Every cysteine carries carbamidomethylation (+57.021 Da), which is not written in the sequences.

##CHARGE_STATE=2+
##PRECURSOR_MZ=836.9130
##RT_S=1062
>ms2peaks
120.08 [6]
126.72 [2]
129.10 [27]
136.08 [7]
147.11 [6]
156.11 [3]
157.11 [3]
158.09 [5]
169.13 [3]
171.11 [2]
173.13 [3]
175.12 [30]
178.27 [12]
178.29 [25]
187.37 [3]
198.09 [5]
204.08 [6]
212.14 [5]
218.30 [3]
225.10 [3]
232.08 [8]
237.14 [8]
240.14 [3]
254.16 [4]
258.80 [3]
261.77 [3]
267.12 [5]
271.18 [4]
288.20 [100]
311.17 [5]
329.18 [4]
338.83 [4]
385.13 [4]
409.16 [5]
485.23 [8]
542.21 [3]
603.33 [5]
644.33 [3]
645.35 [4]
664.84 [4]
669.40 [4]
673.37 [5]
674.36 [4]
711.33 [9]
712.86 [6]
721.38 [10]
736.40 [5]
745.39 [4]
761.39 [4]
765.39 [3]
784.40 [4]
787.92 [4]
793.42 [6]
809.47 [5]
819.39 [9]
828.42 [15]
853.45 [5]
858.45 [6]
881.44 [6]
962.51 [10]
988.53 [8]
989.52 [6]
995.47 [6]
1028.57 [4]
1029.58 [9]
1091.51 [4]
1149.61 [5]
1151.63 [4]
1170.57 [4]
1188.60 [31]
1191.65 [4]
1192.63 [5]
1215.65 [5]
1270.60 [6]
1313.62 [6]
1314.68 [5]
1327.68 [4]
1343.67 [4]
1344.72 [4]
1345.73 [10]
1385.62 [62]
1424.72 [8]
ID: ACPRPEGLNFQDLR - near certain
Modifications: only the fixed ones
Precursor mass error: -2.2 ppm
Matched intensity: 48%
Bonds covered: 7 of 13
Order taken from the database: A1-C2, P3-R4, P5-E6, G7-N9, F10-Q11
Ion assignments:
mz,ion
120.08,immonium F
157.11,y_1-18
158.09,y_1-17
171.11,internal GL
175.12,y_1
204.08,a_2
232.08,b_2
271.18,y_2-17
288.20,y_2
485.23,b_4
711.33,b_6
712.86,y_12-17^2+
721.38,y_12^2+
962.51,y_8
995.47,b_9
1188.60,y_10
1270.60,b_11
1327.68,y_11-17
1385.62,b_12
1424.72,y_12-17

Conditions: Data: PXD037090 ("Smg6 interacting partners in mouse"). Origin (species): Mus musculus. The sample: material: chromatoid body from testis; genotype: control (Smg6 floxed, Ngn3-Cre negative); extract: DDX4 immunoprecipitation (chromatoid body isolation). Enzyme: trypsin. Recorded with HCD fragmentation (instrument: LTQ Orbitrap Elite).